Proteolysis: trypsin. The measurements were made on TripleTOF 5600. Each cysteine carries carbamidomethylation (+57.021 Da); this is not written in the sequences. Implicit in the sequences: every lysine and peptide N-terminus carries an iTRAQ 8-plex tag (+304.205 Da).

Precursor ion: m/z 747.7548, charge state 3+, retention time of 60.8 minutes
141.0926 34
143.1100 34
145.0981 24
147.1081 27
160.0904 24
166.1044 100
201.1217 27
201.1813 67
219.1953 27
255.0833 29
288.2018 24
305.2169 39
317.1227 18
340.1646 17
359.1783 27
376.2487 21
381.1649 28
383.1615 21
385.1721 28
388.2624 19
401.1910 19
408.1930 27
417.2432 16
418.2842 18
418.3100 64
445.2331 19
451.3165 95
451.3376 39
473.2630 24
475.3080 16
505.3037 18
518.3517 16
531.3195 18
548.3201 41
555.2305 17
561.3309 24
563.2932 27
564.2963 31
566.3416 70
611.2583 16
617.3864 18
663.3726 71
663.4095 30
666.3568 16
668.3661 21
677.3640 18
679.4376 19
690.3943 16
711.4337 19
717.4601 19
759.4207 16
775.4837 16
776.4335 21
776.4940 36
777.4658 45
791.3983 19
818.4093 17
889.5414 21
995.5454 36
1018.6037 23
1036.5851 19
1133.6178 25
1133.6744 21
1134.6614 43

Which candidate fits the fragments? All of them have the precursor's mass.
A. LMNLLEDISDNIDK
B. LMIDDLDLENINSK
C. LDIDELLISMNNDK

A, which is LMNLLEDISDNIDK. Match counts for b and y ions: 8 for A, 2 for B and 3 for C.

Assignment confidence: almost certain, 99%
Fragment annotation:
y1: 451.32
y2: 566.34
y3: 679.44
y6: 995.55
b3: 663.37
b5: 889.54
b6: 1018.60
b7: 1133.62
y4-NH3: 776.43
b2-H2O: 531.32